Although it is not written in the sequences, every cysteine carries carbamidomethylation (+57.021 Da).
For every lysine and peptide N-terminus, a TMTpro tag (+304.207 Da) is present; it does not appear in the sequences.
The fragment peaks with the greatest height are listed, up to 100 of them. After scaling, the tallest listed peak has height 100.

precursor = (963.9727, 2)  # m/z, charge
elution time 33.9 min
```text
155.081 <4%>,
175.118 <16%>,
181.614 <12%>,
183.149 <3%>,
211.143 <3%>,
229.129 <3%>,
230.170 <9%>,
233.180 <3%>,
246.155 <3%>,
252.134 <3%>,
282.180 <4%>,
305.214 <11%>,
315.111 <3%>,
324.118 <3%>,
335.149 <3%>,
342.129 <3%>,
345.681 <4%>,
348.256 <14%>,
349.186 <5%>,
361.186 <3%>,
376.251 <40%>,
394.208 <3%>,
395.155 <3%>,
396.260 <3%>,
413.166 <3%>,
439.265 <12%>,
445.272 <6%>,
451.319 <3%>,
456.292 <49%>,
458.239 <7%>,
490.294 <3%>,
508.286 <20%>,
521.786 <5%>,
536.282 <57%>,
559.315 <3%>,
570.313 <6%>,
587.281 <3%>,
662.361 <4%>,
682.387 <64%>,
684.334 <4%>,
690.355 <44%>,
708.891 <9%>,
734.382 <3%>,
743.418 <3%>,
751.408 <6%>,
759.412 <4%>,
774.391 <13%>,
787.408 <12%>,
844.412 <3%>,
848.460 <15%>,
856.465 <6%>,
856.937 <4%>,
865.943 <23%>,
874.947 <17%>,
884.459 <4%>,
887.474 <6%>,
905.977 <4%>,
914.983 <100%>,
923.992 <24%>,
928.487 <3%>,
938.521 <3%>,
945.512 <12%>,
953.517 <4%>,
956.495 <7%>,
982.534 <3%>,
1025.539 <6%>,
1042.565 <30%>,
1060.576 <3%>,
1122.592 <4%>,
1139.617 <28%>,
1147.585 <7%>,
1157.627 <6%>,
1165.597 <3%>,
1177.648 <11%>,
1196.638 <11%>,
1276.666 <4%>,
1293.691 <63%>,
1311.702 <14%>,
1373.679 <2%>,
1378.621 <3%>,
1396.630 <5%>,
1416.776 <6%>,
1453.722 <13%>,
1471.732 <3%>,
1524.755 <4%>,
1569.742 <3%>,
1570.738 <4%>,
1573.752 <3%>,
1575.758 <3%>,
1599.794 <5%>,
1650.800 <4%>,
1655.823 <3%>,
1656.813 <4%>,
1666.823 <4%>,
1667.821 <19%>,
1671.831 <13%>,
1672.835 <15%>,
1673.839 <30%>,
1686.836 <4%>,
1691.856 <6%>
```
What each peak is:
175.118 → y1
246.155 → y2
456.292 → y4
682.387 → y6
376.251 → b1
536.282 → b2
690.355 → b4
787.408 → b5
884.459 → b6
229.129 → y2-NH3
439.265 → y4-NH3
751.408 → y7-H3PO4
848.460 → y8-H3PO4
945.512 → y9-H3PO4
1042.565 → y10-H3PO4
521.786 → y10-H3PO4^2+
1139.617 → y11-H3PO4
570.313 → y11-H3PO4^2+
1196.638 → y12-H3PO4
1293.691 → y13-H3PO4
1453.722 → y14-H3PO4
1147.585 → b9-H3PO4
1373.679 → b11-H3PO4
348.256 → a1
508.286 → a2
662.361 → a4
759.412 → a5
856.465 → a6
914.983 → prec-H3PO4^2+
155.081 → internal-PG
183.149 → internal-PL-CO
211.143 → internal-PL
252.134 → internal-PGP
282.180 → internal-PLA
315.111 → internal-CPG
349.186 → internal-PGPP
305.214 → whole tag
Possible sequences:
1) ACPGPPPPS[Phospho]PEPLAR	highly likely
Chemical formula: C76[13C]7H133N20[15N]2O26PS | Bonds covered: 9 of 14 | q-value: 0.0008 | Organism: Homo sapiens | Observed mass: 1925.931 Da | Residues whose order the peaks leave open: P3-G4, P7-S9, P10-E11, P12-L13

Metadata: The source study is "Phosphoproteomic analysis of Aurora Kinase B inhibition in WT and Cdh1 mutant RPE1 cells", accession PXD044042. The sample is from Homo sapiens. The sample: strain: RPE1; material: cells; tmt mix: wild type and Cdh1 mutant, barasertib and untreated. Digestion was done with trypsin. Instrument used: Orbitrap Eclipse. Fragmentation used: HCD.